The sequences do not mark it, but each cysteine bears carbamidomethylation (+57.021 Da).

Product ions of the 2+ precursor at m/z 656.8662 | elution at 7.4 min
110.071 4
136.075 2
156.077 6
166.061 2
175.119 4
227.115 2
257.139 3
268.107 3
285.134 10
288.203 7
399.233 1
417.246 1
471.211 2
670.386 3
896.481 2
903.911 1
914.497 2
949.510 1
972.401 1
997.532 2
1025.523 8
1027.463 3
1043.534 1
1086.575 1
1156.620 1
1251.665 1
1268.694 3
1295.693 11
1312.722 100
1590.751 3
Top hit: RIEGLTPEEIR
Reliability: 0.99
Molecular formula: C56H97N17O19 | Calculated mass: 1311.7147 Da | Backbone bonds with an ion: 7 of 10
Fragment matches:
110.071 4 ?
136.075 2 ?
156.077 6 ?
166.061 2 ?
175.119 4 y1
227.115 2 ?
257.139 3 ?
268.107 3 ?
285.134 10 ?
288.203 7 y2
399.233 1 b3
417.246 1 y3
471.211 2 ?
670.386 3 b6
896.481 2 b8
903.911 1 ?
914.497 2 y8
949.510 1 ?
972.401 1 ?
997.532 2 a9
1025.523 8 b9
1027.463 3 ?
1043.534 1 y9
1086.575 1 ?
1156.620 1 y10
1251.665 1 ?
1268.694 3 ?
1295.693 11 ?
1312.722 100 parent
1590.751 3 ?

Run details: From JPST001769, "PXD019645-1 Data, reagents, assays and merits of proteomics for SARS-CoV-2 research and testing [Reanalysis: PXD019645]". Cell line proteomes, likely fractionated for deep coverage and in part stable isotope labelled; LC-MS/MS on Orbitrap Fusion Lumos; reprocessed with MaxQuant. The enzyme used for digestion was trypsin. Tandem mass spectra were obtained on Orbitrap Fusion Lumos.